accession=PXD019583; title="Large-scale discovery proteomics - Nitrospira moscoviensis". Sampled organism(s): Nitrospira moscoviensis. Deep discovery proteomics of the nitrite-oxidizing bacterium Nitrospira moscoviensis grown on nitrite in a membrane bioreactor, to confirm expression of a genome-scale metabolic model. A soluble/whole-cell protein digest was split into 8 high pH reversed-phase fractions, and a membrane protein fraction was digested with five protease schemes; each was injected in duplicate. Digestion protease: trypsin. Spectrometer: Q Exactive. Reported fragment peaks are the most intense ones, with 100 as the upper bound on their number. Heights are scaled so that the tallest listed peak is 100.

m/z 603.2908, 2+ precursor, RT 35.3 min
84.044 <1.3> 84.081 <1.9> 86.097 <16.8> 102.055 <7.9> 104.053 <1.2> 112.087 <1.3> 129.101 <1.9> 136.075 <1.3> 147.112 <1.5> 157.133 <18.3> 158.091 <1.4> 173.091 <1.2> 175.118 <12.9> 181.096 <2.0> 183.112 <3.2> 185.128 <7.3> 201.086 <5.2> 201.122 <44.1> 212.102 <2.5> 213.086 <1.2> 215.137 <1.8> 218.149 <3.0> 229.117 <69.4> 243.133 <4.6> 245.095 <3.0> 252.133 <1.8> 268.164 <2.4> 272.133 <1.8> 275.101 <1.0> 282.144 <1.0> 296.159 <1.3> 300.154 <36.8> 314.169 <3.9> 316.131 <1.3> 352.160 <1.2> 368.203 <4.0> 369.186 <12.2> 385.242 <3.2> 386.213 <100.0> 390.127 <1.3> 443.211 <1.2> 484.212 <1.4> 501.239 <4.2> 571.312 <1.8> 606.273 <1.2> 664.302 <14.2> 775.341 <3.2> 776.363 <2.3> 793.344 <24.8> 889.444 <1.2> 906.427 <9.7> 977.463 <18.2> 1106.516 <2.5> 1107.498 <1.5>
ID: VEAIEYDPNR
Conf.: 99%
Modified residues: none; Precursor mass error: -4.5 ppm; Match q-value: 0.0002; From protein: Large ribosomal subunit protein uL2 (rplB, A0A0K2GAK5); Order not fixed by the main ion series: P8-N9
Fragment assignments: 175.118 -> y1 | 386.213 -> y3 | 501.239 -> y4 | 664.302 -> y5 | 793.344 -> y6 | 906.427 -> y7 | 977.463 -> y8 | 1106.516 -> y9 | 229.117 -> b2 | 300.154 -> b3 | 158.091 -> y1-NH3 | 272.133 -> y2-NH3 | 368.203 -> y3-H2O | 369.186 -> y3-NH3 | 484.212 -> y4-NH3 | 775.341 -> y6-H2O | 282.144 -> b3-H2O | 201.122 -> a2 | 157.133 -> internal AI-CO | 173.091 -> internal EA-CO | 185.128 -> internal AI | 201.086 -> internal EA | 212.102 -> internal PN | 213.086 -> internal DP | 215.137 -> internal IE-CO | 243.133 -> internal IE | 296.159 -> internal EAI-H2O | 314.169 -> internal EAI | 443.211 -> internal EAIE | 84.044 -> imm E-H2O | 86.097 -> imm L/I | 102.055 -> imm E | 112.087 -> imm R-NH3 | 136.075 -> imm Y